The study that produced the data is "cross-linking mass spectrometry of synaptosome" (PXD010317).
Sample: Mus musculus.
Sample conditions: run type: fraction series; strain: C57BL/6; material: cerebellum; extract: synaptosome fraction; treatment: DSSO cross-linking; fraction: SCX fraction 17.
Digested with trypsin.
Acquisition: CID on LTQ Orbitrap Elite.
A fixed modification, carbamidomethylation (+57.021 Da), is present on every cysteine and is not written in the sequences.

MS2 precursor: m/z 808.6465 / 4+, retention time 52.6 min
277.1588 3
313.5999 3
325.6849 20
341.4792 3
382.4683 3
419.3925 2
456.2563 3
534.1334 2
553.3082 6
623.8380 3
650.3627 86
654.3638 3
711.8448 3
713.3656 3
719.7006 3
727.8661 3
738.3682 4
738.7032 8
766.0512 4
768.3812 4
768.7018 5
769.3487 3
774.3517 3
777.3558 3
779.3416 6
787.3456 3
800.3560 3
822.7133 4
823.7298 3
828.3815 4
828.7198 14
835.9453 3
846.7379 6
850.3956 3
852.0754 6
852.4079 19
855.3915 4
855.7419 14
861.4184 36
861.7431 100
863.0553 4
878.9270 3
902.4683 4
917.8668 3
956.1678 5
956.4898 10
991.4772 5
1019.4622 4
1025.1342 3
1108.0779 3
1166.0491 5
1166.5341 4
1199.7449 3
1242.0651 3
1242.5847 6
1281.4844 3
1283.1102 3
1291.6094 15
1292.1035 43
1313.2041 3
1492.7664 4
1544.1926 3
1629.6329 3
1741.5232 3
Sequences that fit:
1. FLENCQARPPPAGTRGSSTEDGPGVPPPSPR (tentative)
Precursor neutral mass: 3230.557 Da
Peak identities: 456.2563 (y4), 553.3082 (y5), 277.1588 (y5++), 650.3627 (y6), 325.6849 (y6++), 738.3682 (y23+++), 1019.4622 (b8), 1242.0651 (b24++), 828.3815 (b24+++), 1291.6094 (b25++), 861.4184 (b25+++), 1283.1102 (b25-NH3++), 991.4772 (a8), 738.7032 (y23+++ 13C), 1292.1035 (b25++ 13C)